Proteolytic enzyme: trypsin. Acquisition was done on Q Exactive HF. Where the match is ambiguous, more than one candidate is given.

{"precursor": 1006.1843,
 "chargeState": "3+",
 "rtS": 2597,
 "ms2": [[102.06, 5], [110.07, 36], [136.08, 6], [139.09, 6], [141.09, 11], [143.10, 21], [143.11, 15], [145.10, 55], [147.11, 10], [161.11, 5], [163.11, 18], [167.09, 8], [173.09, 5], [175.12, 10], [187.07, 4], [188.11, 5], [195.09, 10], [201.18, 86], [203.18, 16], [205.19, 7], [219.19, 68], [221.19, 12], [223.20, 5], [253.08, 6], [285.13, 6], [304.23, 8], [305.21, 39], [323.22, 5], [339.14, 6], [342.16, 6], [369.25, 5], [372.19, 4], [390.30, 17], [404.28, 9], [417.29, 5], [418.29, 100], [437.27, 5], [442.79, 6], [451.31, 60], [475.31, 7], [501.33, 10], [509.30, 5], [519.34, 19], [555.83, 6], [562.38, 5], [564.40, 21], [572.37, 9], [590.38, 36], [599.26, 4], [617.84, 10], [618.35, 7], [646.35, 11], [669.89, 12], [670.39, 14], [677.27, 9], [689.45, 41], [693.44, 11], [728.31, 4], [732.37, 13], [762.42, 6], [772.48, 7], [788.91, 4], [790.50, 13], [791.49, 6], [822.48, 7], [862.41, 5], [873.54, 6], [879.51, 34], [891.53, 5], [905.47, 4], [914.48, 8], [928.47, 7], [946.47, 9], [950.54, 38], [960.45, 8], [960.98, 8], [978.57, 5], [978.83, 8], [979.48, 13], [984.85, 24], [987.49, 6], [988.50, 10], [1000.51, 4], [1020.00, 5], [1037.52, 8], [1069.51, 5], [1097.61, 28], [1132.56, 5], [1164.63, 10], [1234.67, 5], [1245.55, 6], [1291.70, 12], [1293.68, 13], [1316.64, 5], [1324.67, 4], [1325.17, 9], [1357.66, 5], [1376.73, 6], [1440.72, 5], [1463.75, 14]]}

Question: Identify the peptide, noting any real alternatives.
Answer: [iTRAQ8plex]-ITAVTTSGEEM[Oxidation]IGDGHFAGEEIK[iTRAQ8plex] 99%

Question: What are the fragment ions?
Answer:
- 102.06: E immonium
- 110.07: H immonium
- 167.09: internal GH-CO
- 173.09: internal TA
- 187.07: internal GE
- 195.09: internal GH
- 285.13: internal HF
- 342.16: internal GHF
- 390.30: a1
- 418.29: b1
- 451.31: y1
- 501.33: b2-H2O
- 519.34: b2
- 562.38: a3
- 564.40: y2
- 572.37: b3-H2O
- 590.38: b3
- 617.84: y8²⁺
- 646.35: y9²⁺
- 689.45: b4
- 693.44: y3
- 732.37: y11²⁺
- 772.48: b5-H2O
- 788.91: y12²⁺
- 790.50: b5
- 822.48: y4
- 873.54: b6-H2O
- 879.51: y5
- 891.53: b6
- 950.54: y6
- 978.57: b7
- 984.85: p-CH4SO³⁺
- 1000.51: p-NH3³⁺
- 1020.00: y16²⁺
- 1069.51: b18²⁺
- 1097.61: y7
- 1164.63: b9
- 1234.67: y8
- 1291.70: y9
- 1293.68: b10
- 1440.72: b11
- 1463.75: y11

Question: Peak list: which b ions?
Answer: b1, b2, b3, b4, b5, b6, b7, b9, b10, b11 and b18.

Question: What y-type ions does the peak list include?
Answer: y1, y2, y3, y4, y5, y6, y7, y8, y9, y11, y12 and y16.

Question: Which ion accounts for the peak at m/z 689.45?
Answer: Ion: b4. m/z: 689.45. Corresponds to the first 4 residues (ITAV), charge 1+.

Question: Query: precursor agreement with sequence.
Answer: m/z (calc) = 1006.1846; error = -0.3 ppm.